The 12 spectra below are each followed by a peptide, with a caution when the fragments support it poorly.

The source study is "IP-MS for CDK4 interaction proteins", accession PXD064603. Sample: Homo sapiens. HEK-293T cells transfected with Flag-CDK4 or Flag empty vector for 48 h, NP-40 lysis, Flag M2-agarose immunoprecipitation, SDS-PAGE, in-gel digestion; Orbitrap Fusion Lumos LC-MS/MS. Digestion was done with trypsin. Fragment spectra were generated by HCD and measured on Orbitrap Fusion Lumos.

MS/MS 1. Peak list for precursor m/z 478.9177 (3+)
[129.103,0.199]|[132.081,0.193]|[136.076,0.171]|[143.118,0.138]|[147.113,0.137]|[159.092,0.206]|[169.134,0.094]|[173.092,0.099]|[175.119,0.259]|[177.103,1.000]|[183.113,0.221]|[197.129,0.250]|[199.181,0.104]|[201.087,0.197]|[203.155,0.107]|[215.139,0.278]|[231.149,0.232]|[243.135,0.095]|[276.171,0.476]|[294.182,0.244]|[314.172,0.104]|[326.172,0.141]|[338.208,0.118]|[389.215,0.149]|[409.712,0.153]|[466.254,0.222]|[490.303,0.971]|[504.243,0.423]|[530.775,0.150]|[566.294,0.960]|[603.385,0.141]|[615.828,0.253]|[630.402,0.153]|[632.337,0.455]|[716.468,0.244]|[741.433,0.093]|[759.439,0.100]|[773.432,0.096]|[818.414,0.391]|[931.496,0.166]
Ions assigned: {"Imm-W": 159.09, "internal AE-CO": 173.09, "y1": 175.12, "a1": 177.10, "internal AE": 201.09, "internal EL-CO": 215.14, "internal EL": 243.14, "a2": 276.17, "internal AEL": 314.17, "y3": 389.22, "y6++": 409.71, "b7++": 466.25, "b4": 504.24, "y8++": 530.78, "y9++": 566.29, "y10++": 615.83, "y5": 632.34, "y6": 818.41, "b7": 931.50}
First choice: (cam)-FVAELWKDVDR (strong)

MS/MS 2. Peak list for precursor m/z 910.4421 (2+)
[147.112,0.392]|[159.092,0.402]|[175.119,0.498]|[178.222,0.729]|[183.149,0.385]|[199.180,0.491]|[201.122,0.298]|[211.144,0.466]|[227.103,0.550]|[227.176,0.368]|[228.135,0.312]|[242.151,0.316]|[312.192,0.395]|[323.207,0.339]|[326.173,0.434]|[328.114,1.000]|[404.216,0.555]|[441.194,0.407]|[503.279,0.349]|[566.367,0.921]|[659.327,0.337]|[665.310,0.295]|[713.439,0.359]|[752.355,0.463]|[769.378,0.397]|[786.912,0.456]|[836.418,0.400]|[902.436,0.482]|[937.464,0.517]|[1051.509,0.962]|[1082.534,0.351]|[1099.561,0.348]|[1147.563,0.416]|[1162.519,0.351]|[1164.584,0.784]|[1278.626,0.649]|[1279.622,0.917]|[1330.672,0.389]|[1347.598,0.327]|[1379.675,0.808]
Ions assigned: {"y1": 147.11, "internal PL-CO": 183.15, "internal PL": 211.14, "internal NL": 228.14, "internal PLT": 312.19, "internal DPL": 326.17, "b3": 328.11, "y3": 404.22, "b4": 441.19, "y4": 503.28, "b7-NH3": 752.36, "b7": 769.38, "y14-NH3++": 786.91, "y7": 836.42, "y8": 937.46, "y9": 1051.51, "y10-NH3": 1147.56, "y10": 1164.58, "y11": 1278.63, "y11 13C": 1279.62, "y12": 1379.68}
First choice: DDPLTNLNTAFDVAE(cam)K (moderate)

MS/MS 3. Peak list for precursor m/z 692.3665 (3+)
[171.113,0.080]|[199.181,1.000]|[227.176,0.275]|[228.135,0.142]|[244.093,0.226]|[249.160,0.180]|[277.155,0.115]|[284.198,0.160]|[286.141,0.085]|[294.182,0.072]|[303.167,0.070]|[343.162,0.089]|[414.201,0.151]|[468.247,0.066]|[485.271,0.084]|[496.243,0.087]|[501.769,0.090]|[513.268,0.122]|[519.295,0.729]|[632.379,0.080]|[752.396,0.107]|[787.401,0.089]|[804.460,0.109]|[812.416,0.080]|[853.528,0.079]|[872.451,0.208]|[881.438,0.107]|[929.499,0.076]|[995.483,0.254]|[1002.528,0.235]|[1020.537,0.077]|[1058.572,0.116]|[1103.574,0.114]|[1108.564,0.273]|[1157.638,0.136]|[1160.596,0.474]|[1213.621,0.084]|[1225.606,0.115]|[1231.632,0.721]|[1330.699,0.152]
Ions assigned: {"a2": 199.18, "b2": 227.18, "internal VAG": 228.14, "y2-NH3": 277.16, "b3": 284.20, "internal GLD": 286.14, "y2": 294.18, "internal DQV": 343.16, "internal GLDQ": 414.20, "y10-H2O++": 501.77, "y5": 519.30, "y6": 632.38, "y8": 804.46, "y10-H2O": 1002.53, "y10": 1020.54}
First choice: IIGLDQVAGM(cam)SETALPGAFK (very weak) / IIGLD(cam)QVAGMSETALPGAFK (very weak) / (cam)-IIGLDQVAGMSETALPGAFK (very weak)

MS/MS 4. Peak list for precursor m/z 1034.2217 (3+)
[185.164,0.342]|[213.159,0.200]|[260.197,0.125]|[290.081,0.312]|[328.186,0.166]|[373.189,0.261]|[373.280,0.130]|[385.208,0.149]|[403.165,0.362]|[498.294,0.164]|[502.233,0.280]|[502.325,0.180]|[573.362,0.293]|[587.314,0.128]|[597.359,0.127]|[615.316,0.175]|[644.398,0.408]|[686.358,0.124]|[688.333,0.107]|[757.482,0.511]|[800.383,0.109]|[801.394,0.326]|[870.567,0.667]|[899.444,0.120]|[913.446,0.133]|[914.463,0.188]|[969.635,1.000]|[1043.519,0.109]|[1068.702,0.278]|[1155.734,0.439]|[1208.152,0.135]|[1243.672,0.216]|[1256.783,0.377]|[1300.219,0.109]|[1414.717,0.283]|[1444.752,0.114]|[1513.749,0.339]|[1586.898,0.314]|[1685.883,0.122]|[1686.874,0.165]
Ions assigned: {"a2": 185.16, "b2": 213.16, "y2": 260.20, "internal C(cam)E": 290.08, "b3": 373.19, "y3": 373.28, "internal IAAE": 385.21, "internal LC(cam)E": 403.17, "b4": 502.23, "y4": 502.33, "y5": 573.36, "b5": 615.32, "y6": 644.40, "b6": 686.36, "y7": 757.48, "y8": 870.57, "b8": 914.46, "y9": 969.64, "b9": 1043.52, "y10": 1068.70, "y11": 1155.73, "y23++": 1208.15, "y24++": 1243.67, "y12": 1256.78, "y25++": 1300.22, "y27++": 1444.75, "y16": 1586.90}
First choice: VLC(cam)ELADLQ(deam)DKEVGDGTTSVVIIAAELLK (strong) / VLC(cam)ELADLQDKEVGDGTTSVVIIAAELLK with an M+1 precursor (very weak)

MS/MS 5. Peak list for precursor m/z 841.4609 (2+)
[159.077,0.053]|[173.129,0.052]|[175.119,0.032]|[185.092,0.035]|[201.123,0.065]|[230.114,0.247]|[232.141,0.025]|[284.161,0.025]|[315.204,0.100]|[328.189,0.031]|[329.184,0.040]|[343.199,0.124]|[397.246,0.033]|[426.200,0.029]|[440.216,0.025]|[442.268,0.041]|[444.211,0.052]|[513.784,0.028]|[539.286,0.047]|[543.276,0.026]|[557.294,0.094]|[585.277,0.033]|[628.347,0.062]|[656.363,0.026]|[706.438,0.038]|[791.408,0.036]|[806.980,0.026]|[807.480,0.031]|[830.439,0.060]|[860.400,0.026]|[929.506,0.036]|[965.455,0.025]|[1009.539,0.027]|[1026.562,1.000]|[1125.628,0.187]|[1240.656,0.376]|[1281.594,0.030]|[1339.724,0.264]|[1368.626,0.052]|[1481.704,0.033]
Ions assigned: {"b2": 159.08, "y1": 175.12, "b3": 230.11, "y2": 232.14, "a4": 315.20, "internal IVD": 328.19, "b4": 343.20, "internal PVGE(cam)": 440.22, "b5": 442.27, "y9++": 513.78, "b6-H2O": 539.29, "b6": 557.29, "b7": 656.36, "y7": 830.44, "y8": 929.51, "y9-NH3": 1009.54, "y9": 1026.56, "y10": 1125.63, "y11": 1240.66, "y12": 1339.72}
First choice: TGAIVDVPVGE(cam)ELLGR (very weak) / TGAIVDVPVGEE(cam)LLGR (very weak)

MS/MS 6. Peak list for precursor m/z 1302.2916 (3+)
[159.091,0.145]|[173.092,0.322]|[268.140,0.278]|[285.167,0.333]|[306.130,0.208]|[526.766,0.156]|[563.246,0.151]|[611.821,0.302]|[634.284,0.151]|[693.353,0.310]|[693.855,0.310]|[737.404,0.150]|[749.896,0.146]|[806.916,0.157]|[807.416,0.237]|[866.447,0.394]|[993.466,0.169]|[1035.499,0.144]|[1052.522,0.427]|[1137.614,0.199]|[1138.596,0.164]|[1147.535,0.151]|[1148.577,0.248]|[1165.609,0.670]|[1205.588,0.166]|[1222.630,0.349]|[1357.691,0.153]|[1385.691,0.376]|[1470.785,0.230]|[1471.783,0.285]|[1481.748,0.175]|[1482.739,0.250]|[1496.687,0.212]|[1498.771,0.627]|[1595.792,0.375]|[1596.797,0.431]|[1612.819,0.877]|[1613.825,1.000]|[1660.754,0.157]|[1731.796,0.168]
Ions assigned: {"y11": 1205.59}
First choice: VYSAN(deam)GFTTQTVGASAQGVC(cam)GTVGSGIKNGGQETIEMVK (weak)

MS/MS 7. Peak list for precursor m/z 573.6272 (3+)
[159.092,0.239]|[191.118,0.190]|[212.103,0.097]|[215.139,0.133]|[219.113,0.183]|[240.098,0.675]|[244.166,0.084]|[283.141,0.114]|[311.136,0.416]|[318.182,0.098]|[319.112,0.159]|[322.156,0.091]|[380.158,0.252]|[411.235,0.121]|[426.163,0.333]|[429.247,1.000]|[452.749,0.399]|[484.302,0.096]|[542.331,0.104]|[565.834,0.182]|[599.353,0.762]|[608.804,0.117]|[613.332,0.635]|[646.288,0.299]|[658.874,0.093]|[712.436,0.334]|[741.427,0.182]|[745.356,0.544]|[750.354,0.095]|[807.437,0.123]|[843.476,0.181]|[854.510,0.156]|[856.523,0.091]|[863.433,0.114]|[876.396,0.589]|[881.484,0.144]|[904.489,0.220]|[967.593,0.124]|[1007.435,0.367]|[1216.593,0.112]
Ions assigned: {"internal PGAG": 283.14, "y5": 429.25, "y6": 542.33, "y7": 599.35, "b5": 646.29, "y8": 712.44, "b6": 745.36, "y9": 843.48, "b7": 876.40, "b8": 1007.44}
First choice: KD(me)C(cam)EVVMMIGLPGAGK (very weak) / KDC(cam)E(me)VVMMIGLPGAGK (very weak) / K(me)DC(cam)EVVMMIGLPGAGK (very weak)

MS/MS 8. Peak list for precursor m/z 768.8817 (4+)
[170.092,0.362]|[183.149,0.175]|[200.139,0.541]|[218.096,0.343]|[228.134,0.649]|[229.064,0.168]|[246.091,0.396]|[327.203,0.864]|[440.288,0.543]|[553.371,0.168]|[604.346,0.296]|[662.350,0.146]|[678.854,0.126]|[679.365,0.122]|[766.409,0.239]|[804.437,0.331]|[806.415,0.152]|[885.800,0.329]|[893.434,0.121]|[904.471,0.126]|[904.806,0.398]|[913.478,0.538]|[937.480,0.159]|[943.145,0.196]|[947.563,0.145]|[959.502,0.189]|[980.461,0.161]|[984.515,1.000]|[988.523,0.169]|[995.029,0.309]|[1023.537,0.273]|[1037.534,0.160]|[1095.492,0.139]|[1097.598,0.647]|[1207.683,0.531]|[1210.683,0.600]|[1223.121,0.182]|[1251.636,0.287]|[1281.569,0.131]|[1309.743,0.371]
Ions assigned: {"a2": 218.10, "b2-NH3": 229.06, "b2": 246.09, "y5": 662.35, "y23++++": 678.85, "y23+++": 904.81, "y24+++": 943.15, "y16++": 959.50, "y17++": 995.03, "y21++": 1251.64}
First choice: NMDPLND(cam)NIATLLHQSSDKFVSELWK (very weak) / NMD(cam)PLNDNIATLLHQSSDKFVSELWK (very weak) / NMDPLNDNIATLLH(cam)QSSDKFVSELWK (very weak) / NMDPLNDNIATLLHQSSD(cam)KFVSELWK (very weak)

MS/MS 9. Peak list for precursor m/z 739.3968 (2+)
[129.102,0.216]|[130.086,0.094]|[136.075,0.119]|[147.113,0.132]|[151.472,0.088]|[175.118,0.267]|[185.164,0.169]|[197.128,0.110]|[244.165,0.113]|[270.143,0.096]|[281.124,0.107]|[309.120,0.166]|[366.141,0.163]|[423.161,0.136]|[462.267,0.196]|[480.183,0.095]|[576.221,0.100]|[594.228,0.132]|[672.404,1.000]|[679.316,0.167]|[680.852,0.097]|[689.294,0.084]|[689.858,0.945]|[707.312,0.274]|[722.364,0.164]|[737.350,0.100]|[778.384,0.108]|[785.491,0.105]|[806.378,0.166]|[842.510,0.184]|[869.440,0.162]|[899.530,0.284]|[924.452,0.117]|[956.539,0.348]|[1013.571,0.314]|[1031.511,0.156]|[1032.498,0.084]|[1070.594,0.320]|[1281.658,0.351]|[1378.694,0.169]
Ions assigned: {"y1": 175.12, "b2": 197.13, "internal PN(-nh3)GG": 309.12, "internal PN(-nh3)GGG": 366.14, "internal PN(-nh3)GGGG": 423.16, "y4": 462.27, "y6": 672.40, "y16-H2O++": 680.85, "y16++": 689.86, "a11": 778.38, "y7": 785.49, "b11": 806.38, "y8": 842.51, "y9": 899.53, "y11": 1013.57, "y12": 1070.59, "y15": 1281.66, "y16": 1378.69}
First choice: VPN(-nh3)GGGGGGGLPISTVR (weak)

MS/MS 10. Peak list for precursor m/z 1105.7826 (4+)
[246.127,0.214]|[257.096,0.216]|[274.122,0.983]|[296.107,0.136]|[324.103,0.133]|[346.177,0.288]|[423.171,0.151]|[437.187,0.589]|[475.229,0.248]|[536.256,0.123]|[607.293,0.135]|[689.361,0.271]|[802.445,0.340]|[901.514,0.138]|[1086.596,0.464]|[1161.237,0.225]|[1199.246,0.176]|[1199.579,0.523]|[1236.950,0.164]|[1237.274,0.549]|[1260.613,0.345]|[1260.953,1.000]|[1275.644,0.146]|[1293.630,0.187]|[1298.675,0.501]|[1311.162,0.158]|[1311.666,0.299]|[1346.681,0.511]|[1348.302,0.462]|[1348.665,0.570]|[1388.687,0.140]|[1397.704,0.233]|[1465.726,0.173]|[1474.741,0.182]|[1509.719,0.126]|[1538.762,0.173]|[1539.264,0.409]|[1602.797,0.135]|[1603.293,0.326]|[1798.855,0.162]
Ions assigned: {"a2": 246.13, "b2": 274.12, "internal C(cam)YV": 423.17, "b3": 437.19, "y4": 475.23, "b4": 536.26, "b5": 607.29, "y6": 689.36, "y7": 802.45, "y8": 901.51, "y10": 1086.60, "y12": 1298.68}
First choice: LC(cam)YVALDFEQEM(ox)VRAAASSSPERSYELPDGQVITIGNER with an M+3 precursor (moderate) / LC(cam)YVALDFEQ(deam)EM(ox)VRAAASSSPERSYELPDGQVITIGNER with an M+2 precursor (very weak)

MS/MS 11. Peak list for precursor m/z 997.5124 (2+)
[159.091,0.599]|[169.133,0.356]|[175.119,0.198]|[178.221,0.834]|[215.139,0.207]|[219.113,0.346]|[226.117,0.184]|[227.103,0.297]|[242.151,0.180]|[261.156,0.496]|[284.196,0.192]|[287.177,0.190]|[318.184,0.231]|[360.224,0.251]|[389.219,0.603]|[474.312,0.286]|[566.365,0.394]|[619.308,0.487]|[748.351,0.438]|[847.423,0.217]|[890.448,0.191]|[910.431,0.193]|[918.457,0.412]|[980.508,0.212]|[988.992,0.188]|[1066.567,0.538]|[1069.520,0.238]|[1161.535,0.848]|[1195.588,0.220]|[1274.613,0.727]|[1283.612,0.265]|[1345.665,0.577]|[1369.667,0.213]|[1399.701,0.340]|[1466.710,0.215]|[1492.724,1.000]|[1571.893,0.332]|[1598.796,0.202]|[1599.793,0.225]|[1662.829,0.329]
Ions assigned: no assignments
First choice: unassigned

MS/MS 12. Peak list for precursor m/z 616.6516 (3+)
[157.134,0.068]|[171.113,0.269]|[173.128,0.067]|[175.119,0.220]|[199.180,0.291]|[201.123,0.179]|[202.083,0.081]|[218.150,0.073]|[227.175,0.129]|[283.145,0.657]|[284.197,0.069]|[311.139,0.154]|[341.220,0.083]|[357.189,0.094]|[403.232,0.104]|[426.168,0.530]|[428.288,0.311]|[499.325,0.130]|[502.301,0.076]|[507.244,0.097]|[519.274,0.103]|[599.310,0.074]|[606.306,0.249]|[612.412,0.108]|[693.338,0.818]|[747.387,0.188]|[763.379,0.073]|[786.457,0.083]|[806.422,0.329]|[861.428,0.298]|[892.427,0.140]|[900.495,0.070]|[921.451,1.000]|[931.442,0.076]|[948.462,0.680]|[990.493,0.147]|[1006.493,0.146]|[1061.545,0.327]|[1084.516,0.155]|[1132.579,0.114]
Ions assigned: {"a2": 199.18, "y2-NH3": 201.12, "y2": 218.15, "b2": 227.18, "y4": 428.29, "y5": 499.33, "y6": 612.41, "y7": 786.46, "y8": 900.50, "b9": 948.46}
First choice: IISNASC(cam)TTNC(pam)LAPLAK (weak)